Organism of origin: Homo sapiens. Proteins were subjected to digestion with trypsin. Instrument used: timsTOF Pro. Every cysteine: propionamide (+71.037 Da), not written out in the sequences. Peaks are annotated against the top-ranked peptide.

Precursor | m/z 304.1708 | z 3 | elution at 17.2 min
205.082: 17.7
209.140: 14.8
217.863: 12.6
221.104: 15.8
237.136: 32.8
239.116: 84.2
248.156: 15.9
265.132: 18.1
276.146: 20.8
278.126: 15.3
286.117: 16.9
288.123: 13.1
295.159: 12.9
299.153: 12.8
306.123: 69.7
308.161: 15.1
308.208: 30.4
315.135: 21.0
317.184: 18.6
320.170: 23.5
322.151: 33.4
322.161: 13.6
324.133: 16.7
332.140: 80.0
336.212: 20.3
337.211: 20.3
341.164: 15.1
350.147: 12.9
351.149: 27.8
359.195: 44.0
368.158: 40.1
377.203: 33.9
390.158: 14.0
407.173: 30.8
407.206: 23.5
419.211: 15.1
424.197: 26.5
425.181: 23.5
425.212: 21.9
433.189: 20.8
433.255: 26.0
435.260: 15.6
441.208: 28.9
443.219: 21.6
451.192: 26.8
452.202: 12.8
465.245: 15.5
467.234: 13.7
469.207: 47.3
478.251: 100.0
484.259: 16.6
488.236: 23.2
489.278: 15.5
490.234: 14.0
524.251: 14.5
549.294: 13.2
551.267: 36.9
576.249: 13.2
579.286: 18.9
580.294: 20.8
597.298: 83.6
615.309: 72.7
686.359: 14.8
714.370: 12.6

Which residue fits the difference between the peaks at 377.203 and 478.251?
The spacing of 101.048 matches threonine (T), whose residue mass is 101.048.

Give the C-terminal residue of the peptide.
Lysine, i.e. K.

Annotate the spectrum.
y2 at 248.16; y3 at 377.20; y4 at 478.25; y5 at 615.31; y5++ at 308.16; y6 at 714.37; b4 at 433.26; y3-H2O at 359.20; y5-H2O at 597.30; y5-H2O++ at 299.15; int(HTE-H2O) at 350.15; int(HTE) at 368.16; int(HTET) at 469.21

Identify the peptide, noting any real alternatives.
  PVVHTETK	near certain